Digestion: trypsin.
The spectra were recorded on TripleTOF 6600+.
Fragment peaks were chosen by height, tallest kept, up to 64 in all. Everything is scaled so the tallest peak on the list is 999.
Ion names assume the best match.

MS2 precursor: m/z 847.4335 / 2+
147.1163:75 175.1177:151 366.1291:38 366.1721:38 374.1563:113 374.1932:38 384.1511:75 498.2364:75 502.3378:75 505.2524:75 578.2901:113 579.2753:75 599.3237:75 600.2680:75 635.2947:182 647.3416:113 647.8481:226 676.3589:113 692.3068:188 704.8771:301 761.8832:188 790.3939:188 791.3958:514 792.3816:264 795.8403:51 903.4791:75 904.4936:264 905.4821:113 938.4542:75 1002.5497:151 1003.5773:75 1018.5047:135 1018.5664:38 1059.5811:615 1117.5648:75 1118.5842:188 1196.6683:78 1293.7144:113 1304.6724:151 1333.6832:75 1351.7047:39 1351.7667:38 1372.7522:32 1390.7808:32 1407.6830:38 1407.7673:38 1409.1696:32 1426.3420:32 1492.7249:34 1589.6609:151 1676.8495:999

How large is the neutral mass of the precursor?
Multiplying (m/z − 1.00728) by 2 gives a neutral mass of 1692.852 Da.

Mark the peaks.
y1	175.1177
y6	676.3589
y7	790.3939
y8	903.4791
y9	1002.5497
y10	1059.5811
y12	1293.7144
y12++	647.3416
b6	498.2364
b7	635.2947
b8	692.3068
b11	1018.5047
b12	1117.5648
y13-NH3	1333.6832
b5-NH3	384.1511

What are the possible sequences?
ATNGGPHGVINVSVSER, high, 99%

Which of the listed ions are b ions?
b6, b7, b8, b11 and b12.

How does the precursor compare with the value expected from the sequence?
We calculate m/z 847.4344, so the error is -1.1 ppm.

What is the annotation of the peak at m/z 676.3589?
Ion y6 is the peak at m/z 676.3589: the last 6 residues (VSVSER), charge 1+.